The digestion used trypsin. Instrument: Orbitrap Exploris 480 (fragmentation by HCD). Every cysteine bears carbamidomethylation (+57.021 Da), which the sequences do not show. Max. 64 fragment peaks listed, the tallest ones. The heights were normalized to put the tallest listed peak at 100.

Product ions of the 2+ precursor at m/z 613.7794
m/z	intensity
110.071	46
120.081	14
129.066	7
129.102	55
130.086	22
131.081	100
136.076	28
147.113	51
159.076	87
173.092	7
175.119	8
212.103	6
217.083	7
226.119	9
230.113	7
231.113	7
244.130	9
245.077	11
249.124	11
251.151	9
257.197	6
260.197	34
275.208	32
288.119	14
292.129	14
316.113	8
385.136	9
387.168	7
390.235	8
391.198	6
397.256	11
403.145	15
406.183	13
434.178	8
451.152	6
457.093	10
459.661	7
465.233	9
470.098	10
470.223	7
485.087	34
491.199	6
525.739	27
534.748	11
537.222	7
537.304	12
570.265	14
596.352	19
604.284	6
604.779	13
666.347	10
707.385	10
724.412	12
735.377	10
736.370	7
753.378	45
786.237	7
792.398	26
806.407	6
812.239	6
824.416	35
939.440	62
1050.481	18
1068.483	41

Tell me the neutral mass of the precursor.
It comes to 1225.544 Da, via (m/z − 1.00728) × 2.

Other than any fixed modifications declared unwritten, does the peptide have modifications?
No, none.

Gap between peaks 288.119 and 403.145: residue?
Gap of 115.026 observed, consistent with residue mass 115.027 for aspartate (D).

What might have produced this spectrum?
SAEDASEFDKK - 0.99

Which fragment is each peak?
147.113 y1, 275.208 y2, 390.235 y3, 537.304 y4, 666.347 y5, 753.378 y6, 824.416 y7, 939.440 y8, 470.223 y8^2, 1068.483 y9, 534.748 y9^2, 570.265 y10^2, 159.076 b2, 288.119 b3, 403.145 b4, 129.102 y1-H2O, 130.086 y1-NH3, 257.197 y2-H2O, 806.407 y7-H2O, 1050.481 y9-H2O, 525.739 y9-H2O^2, 385.136 b4-H2O, 131.081 a2, 604.779 p-H2O^2, 217.083 int. SE, 244.130 int. DK, 245.077 int. ED, 316.113 int. AED, 391.198 int. FDK, 120.081 imm F

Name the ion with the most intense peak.
That peak, m/z 131.081, is a2: the first 2 residues (SA), charge 1+, minus CO.

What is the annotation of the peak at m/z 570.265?
The annotation at m/z 570.265 is y10^2, which stands for the last 10 residues (AEDASEFDKK), charge 2+.